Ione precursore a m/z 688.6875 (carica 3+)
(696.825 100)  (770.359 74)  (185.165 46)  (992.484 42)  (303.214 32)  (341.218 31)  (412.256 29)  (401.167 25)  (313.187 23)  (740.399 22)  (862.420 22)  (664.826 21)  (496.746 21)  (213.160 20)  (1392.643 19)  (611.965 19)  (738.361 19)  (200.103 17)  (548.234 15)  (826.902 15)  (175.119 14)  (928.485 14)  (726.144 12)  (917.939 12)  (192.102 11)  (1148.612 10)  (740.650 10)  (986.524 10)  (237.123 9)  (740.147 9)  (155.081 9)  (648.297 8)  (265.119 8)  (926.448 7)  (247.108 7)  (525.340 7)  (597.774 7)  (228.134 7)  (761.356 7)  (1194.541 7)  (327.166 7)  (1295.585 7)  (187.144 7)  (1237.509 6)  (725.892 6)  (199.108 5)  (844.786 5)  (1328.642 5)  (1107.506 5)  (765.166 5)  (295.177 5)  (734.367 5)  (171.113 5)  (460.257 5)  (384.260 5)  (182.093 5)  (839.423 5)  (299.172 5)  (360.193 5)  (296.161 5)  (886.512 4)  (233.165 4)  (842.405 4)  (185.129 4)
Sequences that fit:
#1 LVQAIFPTSDPTTM[+15.9949]QDKR | 0.99
Chemical formula: C89H146N24O30S; Precursor error: +2.4 ppm; Share of listed intensity explained: 75%; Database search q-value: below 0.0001; Precursor neutral mass: 2063.041 Da
Peaks accounted for: 171.11 internal PT-28, 175.12 y1, 185.13 internal AI, 185.17 a2, 199.11 internal PT, 200.10 internal QA, 213.16 b2, 228.13 internal VQ, 299.17 internal VQA, 303.21 y2, 313.19 internal QAI, 341.22 b3, 384.26 a4, 401.17 internal PTSD, 412.26 b4, 460.26 internal QAIF, 496.75 y8^2+, 525.34 b5, 597.77 y10^2+, 648.30 y11^2+, 664.83 y12-64^2+, 696.83 y12^2+, 738.36 y13-64^2+, 761.36 y13-18^2+, 770.36 y13^2+, 826.90 y14^2+, 862.42 y15^2+, 917.94 y16-17^2+, 926.45 y16^2+, 928.49 y8-64, 992.48 y8, 1107.51 y9, 1194.54 y10, 1295.59 y11, 1328.64 y12-64, 1392.64 y12

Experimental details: The material is from Drosophila melanogaster. Sample details: strain: S2R+; material: cells; genotype: control knockdown (lacZ dsRNA). The peptides result from digestion with trypsin. Spectra from Q Exactive Plus, fragmentation method HCD.